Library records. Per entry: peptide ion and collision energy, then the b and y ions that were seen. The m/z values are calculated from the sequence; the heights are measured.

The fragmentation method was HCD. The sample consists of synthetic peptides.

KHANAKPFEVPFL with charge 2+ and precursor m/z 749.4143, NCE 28
266.161	8	b2
279.170	18	y2
337.198	5	b3
376.223	100	y3
451.241	2	b4
475.292	7	y4
512.272	4	b9²⁺
522.278	9	b5
561.806	16	b10²⁺
610.333	21	b11²⁺
650.373	14	b6
683.867	18	b12²⁺
685.367	11	y12²⁺
747.426	2	b7
848.455	3	y7
894.494	4	b8
976.550	2	y8
1023.537	8	b9
1122.605	59	b10
1161.630	1	y10
1232.667	5	y11

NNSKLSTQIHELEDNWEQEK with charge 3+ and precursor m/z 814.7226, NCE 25
147.113	20	y1
229.093	48	b2
276.155	18	y2
316.125	18	b3
404.214	32	y3
444.220	7	b4
533.257	14	y4
557.304	16	b5
562.296	50	b10²⁺
626.818	82	b11²⁺
683.360	20	b12²⁺
719.336	5	y5
728.821	57	y11²⁺
747.881	20	b13²⁺
785.363	9	y12²⁺
805.394	36	b14²⁺
833.379	30	y6
849.392	7	y13²⁺
862.416	20	b15²⁺
873.442	16	b8
899.916	16	y14²⁺
943.432	89	y15²⁺
948.406	27	y7
955.456	18	b16²⁺
986.527	25	b9
999.974	100	y16²⁺
1019.977	25	b17²⁺
1064.021	39	y17²⁺
1077.448	36	y8
1084.006	9	b18²⁺
1107.537	61	y18²⁺
1148.527	18	b19²⁺
1190.532	57	y9
1319.575	48	y10
1456.634	23	y11

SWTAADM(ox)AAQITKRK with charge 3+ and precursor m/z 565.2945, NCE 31
147.113	9	y1
274.119	41	b2
303.214	4	y2
375.166	5	b3
431.309	2	y3
458.290	1	y8²⁺
531.808	7	y9²⁺
532.357	4	y4
589.322	11	y10²⁺
624.840	30	y11²⁺
645.441	6	y5
660.359	34	y12²⁺
710.882	100	y13²⁺
773.499	7	y6
774.385	8	b14²⁺
844.536	6	y7
915.573	4	y8
1062.609	1	y9

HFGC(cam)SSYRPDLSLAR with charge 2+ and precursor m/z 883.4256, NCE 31
175.119	45	y1
285.135	33	b2
342.156	4	b3
359.240	3	y3
446.272	6	y4
502.187	3	b4
559.356	100	y5
704.309	4	b12²⁺
741.362	16	y13²⁺
760.851	8	b13²⁺
771.436	19	y7
796.370	11	b14²⁺
814.896	14	y14²⁺
995.415	14	b8
1207.495	76	b10
1320.579	4	b11
1407.611	3	b12
1591.732	19	b14

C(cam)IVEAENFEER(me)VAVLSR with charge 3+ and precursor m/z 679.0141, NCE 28
274.122	28	b2
373.190	8	b3
407.767	2	y7²⁺
472.288	4	y8²⁺
536.809	3	y9²⁺
545.341	1	y5
610.343	1	y10²⁺
667.365	9	y11²⁺
731.886	11	y12²⁺
767.405	29	y13²⁺
831.926	59	y14²⁺
881.460	100	y15²⁺
938.002	5	y16²⁺

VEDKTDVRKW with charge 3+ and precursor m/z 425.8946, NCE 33
205.097	9	y1
229.118	17	b2
294.684	100	y4²⁺
333.192	8	y2
344.145	3	b3
352.198	2	y5²⁺
402.722	7	y6²⁺
466.769	44	y7²⁺
489.293	14	y3
524.283	42	y8²⁺
536.293	2	b9²⁺
588.362	45	y4
588.804	40	y9²⁺
688.315	8	b6
703.389	23	y5
804.436	43	y6
932.531	3	y7

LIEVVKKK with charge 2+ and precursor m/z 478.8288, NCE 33
147.113	46	y1
227.175	31	b2
275.208	22	y2
356.218	13	b3
365.745	6	y6²⁺
403.303	17	y3
422.287	17	y7²⁺
502.371	19	y4
601.440	26	y5
730.482	100	y6
843.566	20	y7

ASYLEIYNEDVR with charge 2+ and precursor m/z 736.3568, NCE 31
159.076	5	b2
175.119	17	y1
274.187	62	y2
322.140	22	b3
389.214	7	y3
435.224	8	b4
518.257	9	y4
564.266	9	b5
632.300	27	y5
795.363	85	y6
908.447	71	y7
1037.490	100	y8
1150.574	45	y9
1313.637	7	y10

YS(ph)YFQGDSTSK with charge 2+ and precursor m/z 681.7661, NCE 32
147.113	13	y1
234.145	24	y2
331.069	8	b2
335.193	13	y3
422.225	36	y4
537.251	13	y5
594.273	100	y6
722.332	58	y7
869.400	94	y8
1032.463	22	y9

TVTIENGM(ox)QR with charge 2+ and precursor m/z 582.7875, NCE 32
175.119	5	y1
201.123	66	b2
302.171	32	b3
303.178	7	y2
375.664	2	y6²⁺
415.255	2	b4
432.206	3	y7²⁺
450.213	2	y3
482.729	6	y8²⁺
507.234	15	y4
621.277	41	y5
750.320	100	y6
863.404	31	y7
964.452	87	y8

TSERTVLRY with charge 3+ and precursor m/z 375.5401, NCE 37
182.081	31	y1
189.087	79	b2
338.182	35	y2
404.245	24	y6²⁺
451.266	100	y3
468.767	22	y7²⁺
474.231	26	b4
512.283	77	y8²⁺
550.335	45	y4
651.382	80	y5

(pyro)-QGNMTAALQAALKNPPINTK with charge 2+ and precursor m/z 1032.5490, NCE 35
147.113	4	y1
169.061	1	b2
248.160	6	y2
283.104	31	b3
362.203	14	y3
414.144	15	b4
475.287	3	y4
515.192	25	b5
572.340	14	y5
586.229	28	b6
647.878	1	y12²⁺
657.266	38	b7
669.393	100	y6
698.356	2	b14²⁺
704.420	2	y13²⁺
739.938	2	y14²⁺
746.882	4	b15²⁺
770.350	8	b8
775.457	1	y15²⁺
783.436	17	y7
911.531	8	y8
969.446	8	b10
1040.483	1	b11
1095.652	8	y10
1166.689	9	y11
1294.748	6	y12
1395.705	6	b14
1407.832	6	y13
1478.869	4	y14
1492.758	11	b15
1549.906	2	y15

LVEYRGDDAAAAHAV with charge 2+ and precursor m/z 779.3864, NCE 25
326.182	24	y3
397.219	6	y4
468.257	2	y5
545.762	4	b10²⁺
581.280	7	b11²⁺
608.789	11	y12²⁺
610.331	7	y7
616.799	4	b12²⁺
673.310	3	y13²⁺
685.328	87	b13²⁺
720.847	100	b14²⁺
725.358	3	y8
833.415	4	b7
948.442	9	b8
1019.479	2	b9
1090.516	4	b10
1161.553	12	b11
1232.591	45	b12